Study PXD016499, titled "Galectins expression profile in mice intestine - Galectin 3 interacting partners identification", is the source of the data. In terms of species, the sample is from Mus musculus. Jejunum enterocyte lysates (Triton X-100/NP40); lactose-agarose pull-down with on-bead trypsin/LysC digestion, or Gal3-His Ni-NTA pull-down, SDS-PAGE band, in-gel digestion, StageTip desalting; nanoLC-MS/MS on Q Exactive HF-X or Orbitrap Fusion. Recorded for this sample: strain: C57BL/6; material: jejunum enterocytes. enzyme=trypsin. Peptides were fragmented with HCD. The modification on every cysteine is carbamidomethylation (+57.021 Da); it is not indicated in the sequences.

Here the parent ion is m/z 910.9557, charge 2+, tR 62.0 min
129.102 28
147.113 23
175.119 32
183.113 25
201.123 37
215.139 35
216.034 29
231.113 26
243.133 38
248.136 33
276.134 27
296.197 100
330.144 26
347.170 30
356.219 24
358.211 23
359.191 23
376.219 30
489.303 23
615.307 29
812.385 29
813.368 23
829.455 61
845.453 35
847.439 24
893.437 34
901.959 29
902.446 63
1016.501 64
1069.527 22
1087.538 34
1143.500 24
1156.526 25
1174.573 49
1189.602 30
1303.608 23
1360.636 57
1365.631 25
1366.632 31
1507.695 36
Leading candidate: VTIFGESAGGTSVSSHVVS
Probability correct: 0.99
Chemical formula: C78H125N21O29
Intensity explained: 44%
Backbone bonds with an ion: 9 of 18
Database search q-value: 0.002
Order not shown by the fragments: V1-T2, T11-V13, S14-S19
Labelled peaks: y6 615.307, y9 902.446, y11 1016.501, y12 1087.538, y13 1174.573, y14 1303.608, y15 1360.636, y16 1507.695, b2 201.123, y12-H2O 1069.527, b2-H2O 183.113, b3-H2O 296.197, prec-H2O++ 901.959, TI internal 215.139